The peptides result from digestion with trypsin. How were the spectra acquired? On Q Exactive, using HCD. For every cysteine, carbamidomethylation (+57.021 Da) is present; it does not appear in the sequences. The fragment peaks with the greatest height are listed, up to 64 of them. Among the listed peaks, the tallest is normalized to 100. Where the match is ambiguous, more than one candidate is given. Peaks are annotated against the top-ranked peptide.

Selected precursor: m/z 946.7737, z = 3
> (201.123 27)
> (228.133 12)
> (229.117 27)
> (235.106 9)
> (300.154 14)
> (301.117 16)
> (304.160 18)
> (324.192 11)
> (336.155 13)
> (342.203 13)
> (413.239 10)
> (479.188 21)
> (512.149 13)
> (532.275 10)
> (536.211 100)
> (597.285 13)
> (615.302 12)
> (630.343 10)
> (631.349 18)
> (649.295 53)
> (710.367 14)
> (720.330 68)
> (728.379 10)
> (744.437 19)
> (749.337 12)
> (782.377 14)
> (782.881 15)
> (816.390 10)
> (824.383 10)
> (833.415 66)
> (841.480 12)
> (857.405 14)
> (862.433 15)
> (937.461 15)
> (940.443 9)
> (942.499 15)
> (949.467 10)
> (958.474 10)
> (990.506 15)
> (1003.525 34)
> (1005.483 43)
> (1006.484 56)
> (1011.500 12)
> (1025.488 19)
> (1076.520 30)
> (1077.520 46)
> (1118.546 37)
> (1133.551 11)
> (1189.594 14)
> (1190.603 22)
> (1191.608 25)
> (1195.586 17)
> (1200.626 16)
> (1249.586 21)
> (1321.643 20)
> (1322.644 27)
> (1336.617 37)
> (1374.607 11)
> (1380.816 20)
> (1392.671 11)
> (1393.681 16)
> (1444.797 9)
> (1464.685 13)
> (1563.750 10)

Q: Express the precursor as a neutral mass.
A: 2837.299 Da, where the mass equals 3 times (m/z − 1.00728).

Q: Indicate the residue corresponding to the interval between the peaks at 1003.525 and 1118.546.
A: The residue matching the gap of 115.021 is aspartate (D), residue mass 115.027.

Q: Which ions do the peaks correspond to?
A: 479.188 y4; 536.211 y5; 649.295 y6; 720.330 y7; 833.415 y8; 1003.525 y10; 1118.546 y11; 1249.586 y12; 1336.617 y13; 1464.685 y14; 229.117 b2; 342.203 b3; 413.239 b4; 615.302 b6; 728.379 b7; 958.474 b9; 1374.607 b13; 816.390 y8-NH3; 324.192 b3-H2O; 597.285 b6-H2O; 710.367 b7-H2O; 1011.500 b10-H2O; 201.123 a2; 228.133 int IGG; 300.154 int IAD

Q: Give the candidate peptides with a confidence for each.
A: EVIADSIETACNAQSMDGLLAIGGCDK, 90%
Further peaks fit a co-eluting peptide: YATYAMLAGDTSILDER [z=2] - 235.106 b2; 304.160 y2; 336.155 b3; 1005.483 y9; 1076.520 y10; 1189.594 y11